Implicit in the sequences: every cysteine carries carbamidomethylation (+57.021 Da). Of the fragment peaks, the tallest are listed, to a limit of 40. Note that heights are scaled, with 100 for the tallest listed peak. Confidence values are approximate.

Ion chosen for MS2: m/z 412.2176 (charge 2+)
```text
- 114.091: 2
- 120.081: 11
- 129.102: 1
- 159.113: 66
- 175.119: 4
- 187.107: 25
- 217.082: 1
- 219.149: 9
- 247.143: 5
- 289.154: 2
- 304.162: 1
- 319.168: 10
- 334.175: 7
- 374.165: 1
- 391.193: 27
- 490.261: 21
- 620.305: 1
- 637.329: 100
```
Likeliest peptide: SVFVSER 0.99
Modifications: none
Theoretical neutral mass: 822.4236 Da
Explained intensity: 98%
Protein: DNA replication factor Cdt1 (CDT1, Q9H211)
Organism: Homo sapiens
Measured neutral mass: 822.421 Da
Order not fixed by the main ion series: S1-V2
Fragment matches:
| m/z | ion |
|---|---|
| 637.329 | y5+ |
| 159.113 | a2+ |
| 391.193 | y3+ |
| 187.107 | b2+ |
| 490.261 | y4+ |
| 120.081 | F immonium |
| 319.168 | y5++ |
| 219.149 | internal VF-CO |
| 334.175 | b3+ |
| 247.143 | internal VF |
| 175.119 | y1+ |
| 374.165 | y3-NH3+ |
| 217.082 | internal SE |
| 620.305 | y5-NH3+ |
| 304.162 | y2+ |

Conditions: Source organism: Homo sapiens. Cleavage enzyme: trypsin. Precursors were fragmented using HCD.